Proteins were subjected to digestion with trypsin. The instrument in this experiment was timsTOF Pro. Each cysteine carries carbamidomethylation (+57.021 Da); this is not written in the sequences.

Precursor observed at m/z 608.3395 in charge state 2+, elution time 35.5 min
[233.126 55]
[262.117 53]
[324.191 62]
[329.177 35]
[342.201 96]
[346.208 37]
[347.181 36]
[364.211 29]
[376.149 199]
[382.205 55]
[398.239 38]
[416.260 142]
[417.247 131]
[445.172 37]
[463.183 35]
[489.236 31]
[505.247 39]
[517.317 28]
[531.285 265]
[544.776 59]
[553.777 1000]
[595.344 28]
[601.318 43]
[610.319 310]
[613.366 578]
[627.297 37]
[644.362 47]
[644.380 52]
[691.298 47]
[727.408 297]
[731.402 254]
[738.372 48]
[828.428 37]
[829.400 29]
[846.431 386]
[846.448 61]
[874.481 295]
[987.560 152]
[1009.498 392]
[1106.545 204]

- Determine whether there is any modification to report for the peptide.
  None.

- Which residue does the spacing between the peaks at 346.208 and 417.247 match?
  Observed 71.039, residue mass 71.037, matched to alanine (A).

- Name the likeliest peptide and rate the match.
  1. EVLFNPVAQAK, probability 0.99

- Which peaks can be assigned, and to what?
  346.208: y3, 417.247: y4, 613.366: y6, 727.408: y7, 364.211: y7 2+, 874.481: y8, 987.560: y9, 342.201: b3, 329.177: y3-NH3, 324.191: b3-H2O, 382.205: NPVA internal

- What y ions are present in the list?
  y3, y4, y6, y7, y8 and y9.

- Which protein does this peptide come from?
  Cytochrome bd-type quinol oxidase, subunit 1 cydA (cydA, A0A0H3C6B6), residues 174 to 184.

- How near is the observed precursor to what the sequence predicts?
  The expected m/z is 608.3402, making the error -1.2 ppm.